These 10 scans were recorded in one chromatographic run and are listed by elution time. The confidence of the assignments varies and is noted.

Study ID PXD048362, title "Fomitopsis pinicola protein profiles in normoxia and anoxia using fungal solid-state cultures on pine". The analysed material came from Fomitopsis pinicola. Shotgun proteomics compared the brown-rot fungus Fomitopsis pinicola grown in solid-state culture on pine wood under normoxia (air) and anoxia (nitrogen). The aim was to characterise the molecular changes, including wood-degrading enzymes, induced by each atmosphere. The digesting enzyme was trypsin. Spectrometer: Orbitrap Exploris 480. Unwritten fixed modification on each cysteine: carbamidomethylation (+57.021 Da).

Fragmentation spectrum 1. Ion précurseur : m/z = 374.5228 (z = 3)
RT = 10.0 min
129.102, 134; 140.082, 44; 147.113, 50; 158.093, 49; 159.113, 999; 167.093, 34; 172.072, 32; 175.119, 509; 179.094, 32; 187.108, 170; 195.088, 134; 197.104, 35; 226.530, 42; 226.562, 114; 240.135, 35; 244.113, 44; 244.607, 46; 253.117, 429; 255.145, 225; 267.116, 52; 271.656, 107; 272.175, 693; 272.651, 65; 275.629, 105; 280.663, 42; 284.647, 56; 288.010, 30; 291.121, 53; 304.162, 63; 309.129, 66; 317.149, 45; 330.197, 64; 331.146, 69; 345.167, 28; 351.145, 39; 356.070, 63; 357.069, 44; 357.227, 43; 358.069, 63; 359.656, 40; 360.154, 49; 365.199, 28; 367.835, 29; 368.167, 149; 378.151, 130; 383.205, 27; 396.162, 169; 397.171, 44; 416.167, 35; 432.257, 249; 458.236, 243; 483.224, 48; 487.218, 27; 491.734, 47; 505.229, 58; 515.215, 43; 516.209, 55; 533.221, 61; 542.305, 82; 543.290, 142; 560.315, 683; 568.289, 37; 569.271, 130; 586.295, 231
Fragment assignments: y1-NH3+ = 158.093 | y1+ = 175.119 | y4-H2O++ = 271.656 | y4++ = 280.663 | y2+ = 304.162 | y3+ = 432.257 | y4-H2O+ = 542.305 | y4-NH3+ = 543.290 | y4+ = 560.315
Sequence: ASSTQSQKER
How sure: toss-up, 50%
Competing matches: n/a
Probably co-isolated: HGNSHQGEPR, charge 3, m/z 373.51; its peaks: b2+ = 195.088 | b3+ = 309.129 | b4+ = 396.162 | y4+ = 458.236 | b5+ = 533.221 | y5+ = 586.295

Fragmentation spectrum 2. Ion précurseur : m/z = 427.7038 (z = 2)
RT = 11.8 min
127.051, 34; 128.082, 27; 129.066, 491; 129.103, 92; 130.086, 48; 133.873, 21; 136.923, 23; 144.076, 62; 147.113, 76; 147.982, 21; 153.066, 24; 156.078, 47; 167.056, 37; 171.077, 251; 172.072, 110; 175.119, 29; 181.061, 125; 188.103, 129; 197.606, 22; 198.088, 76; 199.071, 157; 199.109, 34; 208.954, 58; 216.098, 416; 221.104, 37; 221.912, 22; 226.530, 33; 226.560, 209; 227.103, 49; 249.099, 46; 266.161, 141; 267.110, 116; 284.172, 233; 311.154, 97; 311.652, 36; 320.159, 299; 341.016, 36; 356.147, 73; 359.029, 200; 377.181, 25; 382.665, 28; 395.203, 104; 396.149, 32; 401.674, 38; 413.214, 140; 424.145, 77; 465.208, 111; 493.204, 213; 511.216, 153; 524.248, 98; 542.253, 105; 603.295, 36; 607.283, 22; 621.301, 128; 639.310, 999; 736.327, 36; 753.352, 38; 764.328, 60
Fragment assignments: y1-H2O+ = 129.103 | y1-NH3+ = 130.086 | y1+ = 147.113 | a2+ = 188.103 | b2-H2O+ = 198.088 | b2-NH3+ = 199.071 | int(PE-CO) = 199.109 | b2+ = 216.098 | int(PE) = 227.103 | int(EH-H2O) = 249.099 | y2-H2O+ = 266.161 | int(EH) = 267.110 | y2+ = 284.172 | y5-H2O++ = 311.154 | y5++ = 320.159 | int(PEE) = 356.147 | y6++ = 377.181 | y3-H2O+ = 395.203 | int(EEH) = 396.149 | y3+ = 413.214 | int(PEEH) = 493.204 | y4-H2O+ = 524.248 | y4+ = 542.253 | y5-H2O+ = 621.301 | y5+ = 639.310 | y6-NH3+ = 736.327 | y6+ = 753.352
Sequence: TNPEEHK
How sure: near certain, 98%
Competing matches: n/a

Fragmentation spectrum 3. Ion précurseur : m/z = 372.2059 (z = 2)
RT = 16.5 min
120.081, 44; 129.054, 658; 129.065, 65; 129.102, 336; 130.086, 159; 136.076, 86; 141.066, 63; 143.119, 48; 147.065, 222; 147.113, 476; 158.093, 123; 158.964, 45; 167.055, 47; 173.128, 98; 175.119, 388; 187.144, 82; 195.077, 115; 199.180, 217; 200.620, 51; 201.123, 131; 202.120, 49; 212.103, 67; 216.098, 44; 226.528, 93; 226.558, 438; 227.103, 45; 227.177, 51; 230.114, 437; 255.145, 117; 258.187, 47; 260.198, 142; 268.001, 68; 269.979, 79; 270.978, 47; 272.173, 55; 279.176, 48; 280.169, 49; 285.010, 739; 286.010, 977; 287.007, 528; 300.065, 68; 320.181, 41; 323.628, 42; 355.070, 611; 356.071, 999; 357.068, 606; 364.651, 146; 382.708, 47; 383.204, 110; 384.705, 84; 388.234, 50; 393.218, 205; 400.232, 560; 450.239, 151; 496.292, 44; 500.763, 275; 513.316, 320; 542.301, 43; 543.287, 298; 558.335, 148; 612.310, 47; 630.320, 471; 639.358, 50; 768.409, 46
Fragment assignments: y1-NH3+ = 158.093 | a2+ = 173.128 | y1+ = 175.119 | b2+ = 201.123 | y2-NH3+ = 255.145 | y2+ = 272.173 | y5+ = 543.287 | y6-H2O+ = 612.310 | y6+ = 630.320
Sequence: LSGDVPR
How sure: toss-up, 55%
Competing matches: n/a

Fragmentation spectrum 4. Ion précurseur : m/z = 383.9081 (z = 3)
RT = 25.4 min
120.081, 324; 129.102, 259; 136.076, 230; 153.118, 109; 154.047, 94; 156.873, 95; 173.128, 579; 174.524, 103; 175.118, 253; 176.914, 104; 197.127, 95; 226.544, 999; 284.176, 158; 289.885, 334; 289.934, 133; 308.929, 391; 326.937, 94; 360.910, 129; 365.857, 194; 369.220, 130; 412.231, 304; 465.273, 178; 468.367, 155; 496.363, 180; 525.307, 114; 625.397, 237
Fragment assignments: y1-H2O+ = 129.102 | y2+ = 284.176 | y4+ = 412.231 | a4+ = 468.367 | b4+ = 496.363 | y5+ = 525.307 | b5+ = 625.397
Sequence: RIILEIAGHK
How sure: likely, 80%
Competing matches: n/a

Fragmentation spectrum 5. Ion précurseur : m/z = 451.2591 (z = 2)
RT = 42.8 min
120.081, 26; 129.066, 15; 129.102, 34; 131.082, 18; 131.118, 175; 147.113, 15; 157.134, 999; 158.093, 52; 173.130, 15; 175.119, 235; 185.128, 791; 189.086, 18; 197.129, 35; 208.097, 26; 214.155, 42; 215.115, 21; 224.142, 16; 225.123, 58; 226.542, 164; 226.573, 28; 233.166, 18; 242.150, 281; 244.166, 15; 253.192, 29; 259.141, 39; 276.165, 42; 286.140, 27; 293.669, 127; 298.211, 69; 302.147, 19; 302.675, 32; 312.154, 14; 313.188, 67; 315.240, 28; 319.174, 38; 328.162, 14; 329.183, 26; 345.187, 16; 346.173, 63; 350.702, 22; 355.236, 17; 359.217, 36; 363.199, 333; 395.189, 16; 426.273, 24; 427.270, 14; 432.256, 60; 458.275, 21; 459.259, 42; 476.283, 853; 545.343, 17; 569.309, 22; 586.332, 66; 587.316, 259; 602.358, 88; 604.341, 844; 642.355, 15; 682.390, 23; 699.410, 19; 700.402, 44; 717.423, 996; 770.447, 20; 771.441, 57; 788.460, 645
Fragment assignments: a2+ = 157.134 | y1-NH3+ = 158.093 | y1+ = 175.119 | b2+ = 185.128 | y2-NH3+ = 215.115 | int(DGL) = 286.140 | y3-NH3+ = 302.147 | y3+ = 319.174 | y4+ = 432.256 | y5+ = 545.343 | y6+ = 602.358
Sequence: LADGLLSGR
How sure: very likely, 90%
Competing matches: n/a

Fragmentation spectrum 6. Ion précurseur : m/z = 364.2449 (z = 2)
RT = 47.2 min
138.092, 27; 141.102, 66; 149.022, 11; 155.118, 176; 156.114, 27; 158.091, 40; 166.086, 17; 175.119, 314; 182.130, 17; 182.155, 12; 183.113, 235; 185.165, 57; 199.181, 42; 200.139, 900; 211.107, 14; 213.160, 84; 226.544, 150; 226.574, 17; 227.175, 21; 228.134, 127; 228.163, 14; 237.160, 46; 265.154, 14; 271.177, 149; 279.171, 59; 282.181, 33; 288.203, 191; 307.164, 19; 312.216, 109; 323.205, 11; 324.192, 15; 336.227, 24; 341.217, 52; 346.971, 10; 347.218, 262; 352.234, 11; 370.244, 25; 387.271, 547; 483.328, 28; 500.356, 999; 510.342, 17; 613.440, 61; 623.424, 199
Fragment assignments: no assignments
Sequence: none found

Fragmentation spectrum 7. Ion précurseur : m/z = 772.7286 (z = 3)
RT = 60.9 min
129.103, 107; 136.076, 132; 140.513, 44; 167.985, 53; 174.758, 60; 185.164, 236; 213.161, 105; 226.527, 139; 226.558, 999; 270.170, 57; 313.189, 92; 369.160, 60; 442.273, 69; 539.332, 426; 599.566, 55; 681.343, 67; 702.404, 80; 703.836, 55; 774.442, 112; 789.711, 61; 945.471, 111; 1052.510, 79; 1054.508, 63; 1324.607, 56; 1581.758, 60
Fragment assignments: no assignments
Sequence: unknown

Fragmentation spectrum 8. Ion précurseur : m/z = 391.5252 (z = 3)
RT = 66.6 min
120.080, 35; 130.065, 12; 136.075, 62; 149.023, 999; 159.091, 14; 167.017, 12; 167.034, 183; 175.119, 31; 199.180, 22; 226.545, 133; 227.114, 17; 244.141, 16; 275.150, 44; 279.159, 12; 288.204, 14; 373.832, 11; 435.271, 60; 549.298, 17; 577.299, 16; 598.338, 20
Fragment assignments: no assignments
Sequence: unidentified

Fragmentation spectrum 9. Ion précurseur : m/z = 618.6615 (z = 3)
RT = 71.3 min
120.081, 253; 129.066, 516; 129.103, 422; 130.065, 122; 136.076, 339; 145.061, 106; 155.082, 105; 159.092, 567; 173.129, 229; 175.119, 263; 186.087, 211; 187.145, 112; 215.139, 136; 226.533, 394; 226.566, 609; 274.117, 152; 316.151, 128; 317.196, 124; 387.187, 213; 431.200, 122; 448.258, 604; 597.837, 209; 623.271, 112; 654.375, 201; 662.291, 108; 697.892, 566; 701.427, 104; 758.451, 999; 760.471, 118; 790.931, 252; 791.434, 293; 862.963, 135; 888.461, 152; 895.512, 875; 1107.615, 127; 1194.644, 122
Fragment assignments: no assignments
Sequence: not identified
A peptide near this m/z would explain some peaks: GAGSWSIDALHGGTLLAAR, charge 3, m/z 618.33; its peaks: b2+ = 129.066 | y1+ = 175.119 | b3+ = 186.087 | y3+ = 317.196 | y7+ = 701.427 | y8+ = 758.451 | y9+ = 895.512

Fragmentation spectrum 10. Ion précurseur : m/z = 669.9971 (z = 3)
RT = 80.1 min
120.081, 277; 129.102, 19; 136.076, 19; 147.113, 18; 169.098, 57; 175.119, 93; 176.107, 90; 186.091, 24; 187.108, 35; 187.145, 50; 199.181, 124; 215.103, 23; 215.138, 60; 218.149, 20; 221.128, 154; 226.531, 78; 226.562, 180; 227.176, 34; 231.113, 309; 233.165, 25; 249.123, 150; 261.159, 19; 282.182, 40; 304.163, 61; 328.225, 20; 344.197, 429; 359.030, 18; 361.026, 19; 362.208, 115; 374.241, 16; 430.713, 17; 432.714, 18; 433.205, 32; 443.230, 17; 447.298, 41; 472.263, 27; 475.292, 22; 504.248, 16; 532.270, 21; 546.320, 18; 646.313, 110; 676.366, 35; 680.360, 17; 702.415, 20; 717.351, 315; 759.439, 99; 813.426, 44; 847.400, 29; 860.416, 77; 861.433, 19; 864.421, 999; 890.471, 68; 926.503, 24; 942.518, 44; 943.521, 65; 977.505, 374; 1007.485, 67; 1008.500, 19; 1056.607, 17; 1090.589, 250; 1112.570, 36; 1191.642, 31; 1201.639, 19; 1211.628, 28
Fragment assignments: imm F = 120.081 | imm Y = 136.076 | y1+ = 175.119 | a2+ = 187.108 | b2+ = 215.103 | y6+ = 676.366 | y7+ = 813.426 | y16-NH3++ = 860.416 | y8+ = 926.503 | y10+ = 1112.570 | y11+ = 1211.628
Sequence: VDGGASYFVDALHASETLR
How sure: very likely, 85%
Competing matches: n/a
Probably co-isolated: FTLIFANVEER, charge 2, m/z 669.86; its peaks: b2+ = 249.123 | y2+ = 304.163 | b3+ = 362.208 | y3+ = 433.205 | b4+ = 475.292 | y4+ = 532.270 | y5+ = 646.313 | y6+ = 717.351 | y7+ = 864.421 | y8+ = 977.505 | y9+ = 1090.589 | y10+ = 1191.642